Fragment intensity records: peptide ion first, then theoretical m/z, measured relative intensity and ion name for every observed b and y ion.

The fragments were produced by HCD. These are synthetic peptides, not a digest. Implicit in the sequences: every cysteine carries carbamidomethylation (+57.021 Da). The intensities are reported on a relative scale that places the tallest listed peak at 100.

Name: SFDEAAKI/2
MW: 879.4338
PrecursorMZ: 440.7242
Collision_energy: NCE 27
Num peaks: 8
132.102 35 y1
235.108 61 b2
260.197 57 y2
331.234 17 y3
350.135 20 b3
402.271 31 y4
531.314 32 y5
646.341 100 y6

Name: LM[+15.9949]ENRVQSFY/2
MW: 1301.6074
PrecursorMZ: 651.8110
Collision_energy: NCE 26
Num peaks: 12
182.081 45 y1
261.127 35 b2
329.150 50 y2
416.182 14 y3
444.224 44 b7++
487.740 79 b8++
561.274 29 b9++
759.382 43 b6
887.440 100 b7
974.472 91 b8
1042.495 78 y8
1121.541 55 b9

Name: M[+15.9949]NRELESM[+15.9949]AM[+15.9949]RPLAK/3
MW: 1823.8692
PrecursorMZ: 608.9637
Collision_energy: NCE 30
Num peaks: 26
147.113 74 y1
218.150 34 y2
262.086 3 b2
274.118 4 b4++
330.660 9 b5++
395.182 20 b6++
401.734 10 y7++
428.287 17 y4
438.698 19 b7++
475.252 9 y8++
512.215 4 b8++
518.768 36 y9++
547.229 18 b4
547.734 9 b9++
583.289 5 y10++
584.388 16 y5
639.831 5 y11++
660.313 22 b5
699.302 17 b11++
704.352 4 y12++
731.423 20 y6
789.356 61 b6
802.460 29 y7
804.371 55 b13++
839.889 100 b14++
876.388 27 b7

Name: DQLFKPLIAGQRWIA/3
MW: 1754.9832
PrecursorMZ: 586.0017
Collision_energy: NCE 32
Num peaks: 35
203.139 5 y2
244.093 100 b2
337.193 1 y5++
357.177 37 b3
365.200 2 b6++
365.703 1 y6++
401.222 2 y7++
421.742 2 b7++
457.764 1 y8++
478.284 1 b8++
504.245 12 b4
514.306 1 y9++
542.313 1 b10++
545.319 8 y4
562.832 11 y10++
606.343 1 b11++
626.880 14 y11++
632.340 2 b5
673.378 12 y5
684.393 22 b12++
700.414 4 y12++
729.393 3 b6
730.399 70 y6
756.956 8 y13++
777.433 14 b13++
801.437 83 y7
820.985 1 y14++
833.975 2 b14++
842.477 27 b7
914.521 12 y8
955.561 7 b8
1026.598 1 b9
1027.605 3 y9
1124.657 31 y10
1252.752 1 y11

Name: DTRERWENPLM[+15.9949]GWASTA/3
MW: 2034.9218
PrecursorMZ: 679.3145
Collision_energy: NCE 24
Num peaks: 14
191.103 31 y2
278.135 11 y3
349.172 2 y4
487.228 1 b7++
544.249 4 b8++
592.273 2 y6
649.318 11 b10++
658.327 3 b5
722.836 24 b11++
751.346 20 b12++
844.386 45 b13++
879.904 100 b14++
923.420 49 b15++
973.944 6 b16++

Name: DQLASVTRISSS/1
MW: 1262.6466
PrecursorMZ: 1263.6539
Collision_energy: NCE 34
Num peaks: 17
244.093 15 b2
357.177 17 b3
428.214 14 b4
515.246 7 b5
549.299 5 y5
614.314 4 b6
650.347 6 y6
715.362 4 b7
749.415 4 y7
836.447 6 y8
871.463 15 b8
907.484 5 y9
984.547 3 b9
1020.568 5 y10
1071.579 2 b10
1148.627 100 y11
1158.611 10 b11

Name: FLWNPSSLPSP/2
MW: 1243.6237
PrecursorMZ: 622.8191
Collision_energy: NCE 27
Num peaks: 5
116.071 100 y1
203.103 48 y2
300.155 87 y3
684.356 47 y7
945.483 42 b8